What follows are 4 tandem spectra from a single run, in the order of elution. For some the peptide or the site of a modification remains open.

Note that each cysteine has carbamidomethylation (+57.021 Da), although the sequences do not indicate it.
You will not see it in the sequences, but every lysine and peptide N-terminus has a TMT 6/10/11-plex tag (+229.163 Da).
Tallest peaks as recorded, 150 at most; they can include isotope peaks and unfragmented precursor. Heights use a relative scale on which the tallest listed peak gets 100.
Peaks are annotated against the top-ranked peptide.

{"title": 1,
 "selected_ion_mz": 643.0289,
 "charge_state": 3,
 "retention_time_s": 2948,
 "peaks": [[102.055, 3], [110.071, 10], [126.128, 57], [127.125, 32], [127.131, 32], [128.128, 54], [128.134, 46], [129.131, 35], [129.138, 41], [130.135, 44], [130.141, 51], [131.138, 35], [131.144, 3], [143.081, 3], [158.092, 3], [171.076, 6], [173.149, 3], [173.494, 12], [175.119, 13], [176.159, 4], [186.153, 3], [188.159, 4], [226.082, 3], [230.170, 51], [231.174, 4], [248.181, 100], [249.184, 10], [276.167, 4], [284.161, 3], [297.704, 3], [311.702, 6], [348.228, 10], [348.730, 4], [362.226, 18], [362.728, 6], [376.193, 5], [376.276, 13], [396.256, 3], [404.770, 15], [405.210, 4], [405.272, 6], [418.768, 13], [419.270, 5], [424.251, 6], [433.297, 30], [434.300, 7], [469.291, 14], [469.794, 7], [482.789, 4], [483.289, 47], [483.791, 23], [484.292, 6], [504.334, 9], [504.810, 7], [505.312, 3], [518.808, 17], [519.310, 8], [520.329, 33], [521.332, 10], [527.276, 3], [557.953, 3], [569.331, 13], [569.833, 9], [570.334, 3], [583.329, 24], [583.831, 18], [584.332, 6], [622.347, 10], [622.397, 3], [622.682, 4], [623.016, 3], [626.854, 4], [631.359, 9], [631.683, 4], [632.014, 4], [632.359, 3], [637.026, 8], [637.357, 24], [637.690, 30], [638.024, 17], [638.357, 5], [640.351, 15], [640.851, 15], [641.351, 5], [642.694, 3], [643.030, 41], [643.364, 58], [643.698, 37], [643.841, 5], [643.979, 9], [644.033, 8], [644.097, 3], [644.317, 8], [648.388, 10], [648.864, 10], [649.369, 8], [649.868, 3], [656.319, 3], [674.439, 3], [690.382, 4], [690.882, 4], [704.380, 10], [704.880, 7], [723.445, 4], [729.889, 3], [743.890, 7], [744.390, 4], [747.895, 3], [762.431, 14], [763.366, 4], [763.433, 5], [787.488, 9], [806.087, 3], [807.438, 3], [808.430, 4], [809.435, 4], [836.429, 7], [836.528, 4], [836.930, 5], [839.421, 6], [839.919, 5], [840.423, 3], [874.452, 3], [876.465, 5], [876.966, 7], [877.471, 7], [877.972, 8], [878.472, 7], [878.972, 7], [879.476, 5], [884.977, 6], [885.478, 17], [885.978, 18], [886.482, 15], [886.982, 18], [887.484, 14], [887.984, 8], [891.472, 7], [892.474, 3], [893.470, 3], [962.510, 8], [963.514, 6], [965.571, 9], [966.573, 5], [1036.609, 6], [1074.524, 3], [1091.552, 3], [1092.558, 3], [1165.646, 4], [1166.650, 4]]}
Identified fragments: nothing assigned
Rank 1: none found

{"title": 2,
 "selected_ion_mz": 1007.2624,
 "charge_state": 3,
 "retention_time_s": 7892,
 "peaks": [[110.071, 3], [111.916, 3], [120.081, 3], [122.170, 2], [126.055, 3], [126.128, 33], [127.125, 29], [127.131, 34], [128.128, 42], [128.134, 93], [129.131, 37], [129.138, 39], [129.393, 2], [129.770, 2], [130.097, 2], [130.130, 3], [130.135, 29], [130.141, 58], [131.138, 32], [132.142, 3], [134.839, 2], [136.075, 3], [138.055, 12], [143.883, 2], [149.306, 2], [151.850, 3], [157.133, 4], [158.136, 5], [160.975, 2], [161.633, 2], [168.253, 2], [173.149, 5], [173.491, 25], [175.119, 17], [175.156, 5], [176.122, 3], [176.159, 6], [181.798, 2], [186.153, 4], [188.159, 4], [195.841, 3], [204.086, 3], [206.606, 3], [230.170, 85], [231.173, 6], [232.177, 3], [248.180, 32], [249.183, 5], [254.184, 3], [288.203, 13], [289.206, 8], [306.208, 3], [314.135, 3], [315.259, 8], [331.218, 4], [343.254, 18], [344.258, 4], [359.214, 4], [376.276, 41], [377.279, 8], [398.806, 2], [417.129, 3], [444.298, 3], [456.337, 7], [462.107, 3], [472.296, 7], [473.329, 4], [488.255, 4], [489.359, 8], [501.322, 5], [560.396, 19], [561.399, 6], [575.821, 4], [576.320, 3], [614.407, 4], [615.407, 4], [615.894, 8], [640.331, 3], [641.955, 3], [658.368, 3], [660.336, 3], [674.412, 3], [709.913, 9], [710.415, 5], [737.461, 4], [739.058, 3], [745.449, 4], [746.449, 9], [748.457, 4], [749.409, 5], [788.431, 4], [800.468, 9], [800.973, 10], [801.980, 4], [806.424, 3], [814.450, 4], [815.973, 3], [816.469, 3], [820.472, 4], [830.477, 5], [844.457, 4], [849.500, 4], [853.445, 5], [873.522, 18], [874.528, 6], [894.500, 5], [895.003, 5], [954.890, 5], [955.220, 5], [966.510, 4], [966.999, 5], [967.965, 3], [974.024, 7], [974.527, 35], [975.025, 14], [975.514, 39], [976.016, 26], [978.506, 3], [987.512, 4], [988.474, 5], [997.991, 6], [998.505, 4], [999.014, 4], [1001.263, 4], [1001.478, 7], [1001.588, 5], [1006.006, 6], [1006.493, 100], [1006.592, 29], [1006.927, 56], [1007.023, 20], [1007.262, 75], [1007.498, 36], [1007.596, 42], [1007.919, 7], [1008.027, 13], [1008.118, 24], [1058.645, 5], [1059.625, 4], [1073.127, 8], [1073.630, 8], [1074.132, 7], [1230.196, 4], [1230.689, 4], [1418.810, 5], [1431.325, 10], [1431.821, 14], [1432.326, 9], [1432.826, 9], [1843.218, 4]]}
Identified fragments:
  376.276 y1 +K
  489.359 y2 +L
  560.396 y3 +A
  873.522 y6 +PTD
  615.894 y7(2+) +K
  849.500 y16(3+)
  343.254 b1 +I
  472.296 b2 +E
  894.500 b11(2+)
  1073.127 b12(2+) +K
  315.259 a1
  444.298 a2
  1006.592 parent(3+)
  314.135 internal-PTD
  230.170 tag ion
  126.128 reporter ion
  127.125 reporter ion
  127.131 reporter ion
  128.128 reporter ion
  128.134 reporter ion
  129.131 reporter ion
  129.138 reporter ion
  130.130 reporter ion
  130.135 reporter ion
  130.141 reporter ion
  131.138 reporter ion
  132.142 reporter ion+i
  231.173 tag ion+i
  344.258 b1+i
  377.279 y1+i
  561.399 y3+i
  874.528 y6+i
  895.003 b11(2+)+i
  1006.927 parent(3+)+i
  1007.262 parent(3+)+2i
  1007.596 parent(3+)+3i
  1073.630 b12(2+)+i
  1074.132 b12(2+)+2i
Rank 1: IEWSKNETVIEKPTDALK selected as M+2
Match confidence: 0.90
Mods: only the fixed ones
Chemical formula: C126[13C]16H233N27[15N]4O39
Order not shown by the fragments: W3-E11, P13-D15

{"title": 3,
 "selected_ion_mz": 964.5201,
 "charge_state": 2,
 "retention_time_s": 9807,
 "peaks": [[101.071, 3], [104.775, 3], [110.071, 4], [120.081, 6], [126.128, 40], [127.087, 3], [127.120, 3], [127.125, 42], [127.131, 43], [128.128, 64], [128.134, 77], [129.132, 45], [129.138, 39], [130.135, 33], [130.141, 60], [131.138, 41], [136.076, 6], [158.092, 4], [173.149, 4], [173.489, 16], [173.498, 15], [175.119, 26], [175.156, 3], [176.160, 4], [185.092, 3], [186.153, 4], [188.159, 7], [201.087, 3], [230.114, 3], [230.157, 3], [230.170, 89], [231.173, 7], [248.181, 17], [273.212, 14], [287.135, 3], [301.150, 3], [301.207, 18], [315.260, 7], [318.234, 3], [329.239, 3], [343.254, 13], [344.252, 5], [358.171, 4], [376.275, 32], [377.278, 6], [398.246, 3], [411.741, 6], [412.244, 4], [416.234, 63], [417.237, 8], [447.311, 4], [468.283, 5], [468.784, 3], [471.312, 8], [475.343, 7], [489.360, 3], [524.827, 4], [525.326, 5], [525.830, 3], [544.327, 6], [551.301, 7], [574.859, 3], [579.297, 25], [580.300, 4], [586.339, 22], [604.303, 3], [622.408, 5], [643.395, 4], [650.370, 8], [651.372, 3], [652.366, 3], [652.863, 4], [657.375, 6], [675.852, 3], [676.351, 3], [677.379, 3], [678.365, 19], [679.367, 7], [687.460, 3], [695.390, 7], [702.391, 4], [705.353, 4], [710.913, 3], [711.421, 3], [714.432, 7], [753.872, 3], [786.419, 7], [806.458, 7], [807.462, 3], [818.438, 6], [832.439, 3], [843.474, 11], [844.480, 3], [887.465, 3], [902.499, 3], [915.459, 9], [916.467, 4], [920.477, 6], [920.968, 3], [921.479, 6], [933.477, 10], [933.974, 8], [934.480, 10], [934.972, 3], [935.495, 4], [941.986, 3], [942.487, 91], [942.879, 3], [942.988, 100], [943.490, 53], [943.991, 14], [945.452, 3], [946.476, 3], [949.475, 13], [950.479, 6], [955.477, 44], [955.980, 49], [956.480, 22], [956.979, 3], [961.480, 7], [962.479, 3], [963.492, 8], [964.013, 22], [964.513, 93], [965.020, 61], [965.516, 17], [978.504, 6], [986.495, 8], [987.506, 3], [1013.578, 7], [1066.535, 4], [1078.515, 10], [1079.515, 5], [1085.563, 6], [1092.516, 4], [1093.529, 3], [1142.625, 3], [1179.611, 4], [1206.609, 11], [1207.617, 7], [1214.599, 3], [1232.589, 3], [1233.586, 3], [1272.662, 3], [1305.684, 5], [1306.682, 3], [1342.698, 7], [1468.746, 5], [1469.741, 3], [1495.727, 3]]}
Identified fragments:
  376.275 y1 +K
  447.311 y2 +A
  544.327 y3 +N[-17.0265]
  643.395 y4 +V
  714.432 y5 +A
  843.474 y6 +E
  1013.578 y8 +AV
  1142.625 y9 +E
  1342.698 y11 +AE
  343.254 b1 +L
  471.312 b2 +Q
  586.339 b3 +D
  657.375 b4 +A
  786.419 b5 +E
  915.459 b6 +E
  986.495 b7 +A
  1085.563 b8 +V
  1214.599 b9 +E
  315.260 a1
  887.465 a6
  964.513 parent(2+)
  101.071 imm. Q
  230.170 tag ion
  126.128 reporter ion
  127.120 reporter ion
  127.125 reporter ion
  127.131 reporter ion
  128.128 reporter ion
  128.134 reporter ion
  129.132 reporter ion
  129.138 reporter ion
  130.135 reporter ion
  130.141 reporter ion
  131.138 reporter ion
  231.173 tag ion+i
  377.278 y1+i
  844.480 y6+i
  916.467 b6+i
  965.020 parent(2+)+i
  965.516 parent(2+)+2i
  987.506 b7+i
Rank 1: LQDAEEAVEAVN[-17.0265]AK
Match confidence: 0.75

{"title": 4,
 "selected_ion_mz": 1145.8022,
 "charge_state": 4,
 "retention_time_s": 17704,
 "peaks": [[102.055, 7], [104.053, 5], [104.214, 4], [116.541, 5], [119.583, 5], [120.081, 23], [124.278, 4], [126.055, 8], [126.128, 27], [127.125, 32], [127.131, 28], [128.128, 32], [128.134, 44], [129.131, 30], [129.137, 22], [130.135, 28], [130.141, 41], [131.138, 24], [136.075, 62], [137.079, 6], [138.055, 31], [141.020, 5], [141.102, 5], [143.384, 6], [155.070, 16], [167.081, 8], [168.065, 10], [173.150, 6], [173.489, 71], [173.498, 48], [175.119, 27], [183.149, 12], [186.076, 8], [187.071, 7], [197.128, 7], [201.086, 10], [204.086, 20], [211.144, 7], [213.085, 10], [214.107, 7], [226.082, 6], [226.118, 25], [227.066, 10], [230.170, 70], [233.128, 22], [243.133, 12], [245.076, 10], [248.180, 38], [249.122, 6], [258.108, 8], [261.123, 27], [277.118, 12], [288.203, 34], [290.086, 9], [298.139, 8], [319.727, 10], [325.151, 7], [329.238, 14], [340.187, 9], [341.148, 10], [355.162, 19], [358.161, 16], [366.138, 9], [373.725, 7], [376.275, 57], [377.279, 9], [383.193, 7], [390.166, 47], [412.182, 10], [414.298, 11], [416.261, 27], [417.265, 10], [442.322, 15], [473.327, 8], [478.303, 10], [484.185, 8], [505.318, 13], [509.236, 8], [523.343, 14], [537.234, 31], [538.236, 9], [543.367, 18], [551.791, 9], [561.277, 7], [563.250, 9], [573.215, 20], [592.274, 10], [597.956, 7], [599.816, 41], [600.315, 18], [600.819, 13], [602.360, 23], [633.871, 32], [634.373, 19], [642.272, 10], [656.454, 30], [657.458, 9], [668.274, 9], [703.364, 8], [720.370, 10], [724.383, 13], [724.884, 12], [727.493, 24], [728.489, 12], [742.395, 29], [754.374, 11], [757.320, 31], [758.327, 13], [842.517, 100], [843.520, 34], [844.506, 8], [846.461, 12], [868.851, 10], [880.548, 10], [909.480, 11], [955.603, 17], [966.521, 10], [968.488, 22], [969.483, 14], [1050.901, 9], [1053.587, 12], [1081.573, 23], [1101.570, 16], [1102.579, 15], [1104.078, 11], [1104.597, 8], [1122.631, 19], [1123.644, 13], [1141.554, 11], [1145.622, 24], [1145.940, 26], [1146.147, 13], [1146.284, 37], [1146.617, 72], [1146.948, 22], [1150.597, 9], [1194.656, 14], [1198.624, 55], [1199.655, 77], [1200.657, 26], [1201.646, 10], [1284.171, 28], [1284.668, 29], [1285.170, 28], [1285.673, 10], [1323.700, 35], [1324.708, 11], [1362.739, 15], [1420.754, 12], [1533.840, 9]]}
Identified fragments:
  175.119 y1 +R
  416.261 y3 +LQ
  602.360 y5 +SV
  1101.570 y9
  1198.624 y10 +P
  599.816 y10(2+)
  329.238 b1 +V
  442.322 b2 +L
  543.367 b3 +T
  656.454 b4 +L
  727.493 b5 +A
  842.517 b6 +D
  955.603 b7 +L
  1362.739 b10 +EDY
  355.162 internal-PQE
  358.161 internal-DLE
  383.193 internal-PTPS
  412.182 internal-PQEG
  484.185 internal-PPCE
  573.215 internal-PSASDD
  642.272 internal-PQEGET
  102.055 imm. E
  120.081 imm. F
  136.075 imm. Y
  230.170 tag ion
  126.128 reporter ion
  127.125 reporter ion
  127.131 reporter ion
  128.128 reporter ion
  128.134 reporter ion
  129.131 reporter ion
  129.137 reporter ion
  130.135 reporter ion
  130.141 reporter ion
  131.138 reporter ion
  137.079 imm. Y+i
  417.265 y3+i
  600.315 y10(2+)+i
  600.819 y10(2+)+2i
  657.458 b4+i
  843.520 b6+i
  1102.579 y9+i
Rank 1: VLTLADLEDYVPQEGETFGCSGPTPSASDDPPCEISVLQR selected as M+1
Match confidence: 0.90
Mods: only the fixed ones
Chemical formula: C194[13C]4H309N48[15N]O71S2
Order not shown by the fragments: E8-Y10, V11-D30, P32-I35, S36-V37, L38-Q39

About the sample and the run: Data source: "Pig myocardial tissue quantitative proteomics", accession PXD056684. Organism of origin: Sus scrofa domesticus. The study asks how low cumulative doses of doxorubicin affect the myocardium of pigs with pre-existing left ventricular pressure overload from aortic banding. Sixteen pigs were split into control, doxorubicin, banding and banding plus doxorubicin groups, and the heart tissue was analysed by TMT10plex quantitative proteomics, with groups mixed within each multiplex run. Experimental condition: strain: Large White; material: myocardial tissue. The enzyme used for digestion was trypsin. Fragmentation: HCD; instrument: Orbitrap Fusion.